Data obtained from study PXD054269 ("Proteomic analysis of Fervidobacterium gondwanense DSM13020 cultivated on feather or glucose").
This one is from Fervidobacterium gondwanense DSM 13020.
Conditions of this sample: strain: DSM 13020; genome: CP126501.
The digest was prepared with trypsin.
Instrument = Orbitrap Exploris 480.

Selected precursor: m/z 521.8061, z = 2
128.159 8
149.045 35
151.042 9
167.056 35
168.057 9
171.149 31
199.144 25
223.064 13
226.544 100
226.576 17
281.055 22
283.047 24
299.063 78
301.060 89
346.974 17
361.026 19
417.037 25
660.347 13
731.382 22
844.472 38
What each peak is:
  844.472 y7
  171.149 a2
  199.144 b2
  731.382 y6
  660.347 y5
Shortlist: {"VVLAGWIER": "90%"}
Formula: C49H79N13O12 | Mass error: +0.5 ppm | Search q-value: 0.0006 | From protein: Aspartate--tRNA ligase (aspS, A0A1M7SV08) | Position in protein: 19-27 | Species: Fervidobacterium gondwanense | Neutral mass: 1041.598 Da